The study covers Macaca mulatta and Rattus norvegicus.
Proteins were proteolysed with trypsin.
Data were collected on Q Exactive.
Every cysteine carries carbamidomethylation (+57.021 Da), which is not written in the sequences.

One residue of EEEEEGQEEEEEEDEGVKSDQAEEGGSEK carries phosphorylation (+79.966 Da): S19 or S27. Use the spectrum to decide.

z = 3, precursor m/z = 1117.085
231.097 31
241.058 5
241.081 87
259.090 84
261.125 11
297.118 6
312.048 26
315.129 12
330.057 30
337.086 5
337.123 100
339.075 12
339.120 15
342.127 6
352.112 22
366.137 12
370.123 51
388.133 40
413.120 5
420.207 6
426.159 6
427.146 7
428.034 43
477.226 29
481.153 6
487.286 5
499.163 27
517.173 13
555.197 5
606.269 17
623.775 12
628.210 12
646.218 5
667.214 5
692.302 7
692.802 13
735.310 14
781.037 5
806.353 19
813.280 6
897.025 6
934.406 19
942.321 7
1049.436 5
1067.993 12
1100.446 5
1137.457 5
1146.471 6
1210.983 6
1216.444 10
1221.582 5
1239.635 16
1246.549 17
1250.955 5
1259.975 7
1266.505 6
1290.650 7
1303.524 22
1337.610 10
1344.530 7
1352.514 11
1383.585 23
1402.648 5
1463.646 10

The modification is on S19: EEEEEGQEEEEEEDEGVKS(ph)DQAEEGGSEK. Supporting ion data: y5+ at 477.226, y8+ at 806.353 and y9+ at 934.406. Fit: S19, not S27.

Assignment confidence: 0.99
Marked peaks:
- 241.08: b2-H2O+
- 259.09: b2+
- 370.12: b3-H2O+
- 388.13: b3+
- 231.10: a2+
- 477.23: y5+
- 499.16: b4-H2O+
- 1303.52: y24-H3PO4++
- 806.35: y8+
- 934.41: y9+
- 606.27: y6+
- 1246.55: y12-H3PO4+
- 735.31: y7+
- 517.17: b4+
- 315.13: int. EGQ
- 628.21: b5-H2O+
- 623.78: y12-H3PO4++
- 1352.51: y24++
- 1216.44: y11+
- 1344.53: y12+
- 942.32: b8-H2O+
- 1259.98: y22++
- 813.28: b7-H2O+
- 1210.98: y22-H3PO4++
- 420.21: y4+
- 297.12: int. EGQ-H2O
- 1146.47: y21-H3PO4++
- 646.22: b5+
- 1049.44: y10+
- 1250.96: y22-H2O++
- 1402.65: y14-H3PO4+